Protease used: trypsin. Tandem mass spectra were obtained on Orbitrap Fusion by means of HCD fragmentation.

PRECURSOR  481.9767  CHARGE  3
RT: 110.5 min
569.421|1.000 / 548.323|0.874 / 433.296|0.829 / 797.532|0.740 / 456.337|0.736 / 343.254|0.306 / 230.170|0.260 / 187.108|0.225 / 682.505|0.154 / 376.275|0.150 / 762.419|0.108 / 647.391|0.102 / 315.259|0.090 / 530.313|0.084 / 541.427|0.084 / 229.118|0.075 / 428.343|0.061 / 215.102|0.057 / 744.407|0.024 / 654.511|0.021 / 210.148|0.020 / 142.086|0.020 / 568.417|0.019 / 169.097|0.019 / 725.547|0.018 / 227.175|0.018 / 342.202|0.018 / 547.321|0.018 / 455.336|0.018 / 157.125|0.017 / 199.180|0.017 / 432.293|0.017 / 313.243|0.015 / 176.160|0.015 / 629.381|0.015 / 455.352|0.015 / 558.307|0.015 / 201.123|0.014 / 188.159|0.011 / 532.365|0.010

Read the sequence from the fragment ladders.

Neutral mass 1442.908 Da (precursor m/z 481.9767, 3+).

Reading the y ions from the C-terminus, with water plus a proton (19.018) as the start:
y1 376.275: +357.257 = K(+229.16)
y2 433.296: +57.021 = G
y3 548.323: +115.027 = D
y4 647.391: +99.068 = V
y5 762.419: +115.028 = D
Going from the last y ion to the whole peptide (MH+): 681.50 = an unresolved gap

b ladder from the N-terminus, baseline proton = 1.007:
b1 343.254: +342.247 = L/I with the terminal +229.16
b2 456.337: +113.083 = L/I
b3 569.421: +113.084 = L/I
b4 682.505: +113.084 = L/I
b5 797.532: +115.027 = D

Matched peptide: [+229.1629]-LLLIDVDGK[+229.1629]. Calculated mass: 1442.911 Da. Telling L from I takes more than these masses.

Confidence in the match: 99%
Marked peaks: 187.108 internal-DV-CO; 199.180 internal-LL-CO; 201.123 internal-ID-CO; 215.102 internal-DV; 227.175 internal-LL; 229.118 internal-ID; 230.170 intact tag; 315.259 a1; 342.202 internal-LID; 343.254 b1; 376.275 y1; 428.343 a2; 433.296 y2; 456.337 b2; 530.313 y3-H2O; 541.427 a3; 548.323 y3; 569.421 b3; 629.381 y4-H2O; 647.391 y4; 654.511 a4; 682.505 b4; 744.407 y5-H2O; 762.419 y5; 797.532 b5